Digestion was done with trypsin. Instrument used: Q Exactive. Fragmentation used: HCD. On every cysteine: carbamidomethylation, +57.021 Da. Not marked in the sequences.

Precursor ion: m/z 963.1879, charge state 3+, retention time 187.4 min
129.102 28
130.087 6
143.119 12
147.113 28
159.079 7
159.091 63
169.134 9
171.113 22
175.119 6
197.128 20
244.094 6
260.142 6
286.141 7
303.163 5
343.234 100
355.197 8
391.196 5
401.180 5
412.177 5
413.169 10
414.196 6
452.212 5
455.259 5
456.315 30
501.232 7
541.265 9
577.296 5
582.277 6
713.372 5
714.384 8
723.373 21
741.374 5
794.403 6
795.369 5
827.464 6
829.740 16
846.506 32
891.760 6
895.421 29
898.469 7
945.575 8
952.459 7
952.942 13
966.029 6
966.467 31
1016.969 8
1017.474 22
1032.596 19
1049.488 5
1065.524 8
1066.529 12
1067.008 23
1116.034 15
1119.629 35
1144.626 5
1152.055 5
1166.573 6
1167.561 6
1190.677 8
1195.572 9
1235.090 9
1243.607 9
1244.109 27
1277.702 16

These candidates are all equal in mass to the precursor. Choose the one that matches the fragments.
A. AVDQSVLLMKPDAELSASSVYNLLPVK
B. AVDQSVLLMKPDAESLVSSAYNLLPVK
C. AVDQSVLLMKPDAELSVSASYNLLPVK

Best fit: A

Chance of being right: 99%
Fragment assignments: 129.102 [y1-18]; 130.087 [y1-17]; 143.119 [a2]; 147.113 [y1]; 169.134 [internal-PV-28]; 171.113 [b2]; 197.128 [internal-PV]; 244.094 [internal-DQ]; 260.142 [internal-MK]; 286.141 [b3]; 343.234 [y3]; 391.196 [internal-YNL]; 414.196 [b4]; 456.315 [y4]; 501.232 [b5]; 582.277 [b6-18]; 713.372 [b7]; 846.506 [y7]; 945.575 [y8]; 966.029 [y18(2+)]; 1032.596 [y9]; 1119.629 [y10]; 1144.626 [y21(2+)]; 1190.677 [y11]; 1277.702 [y12]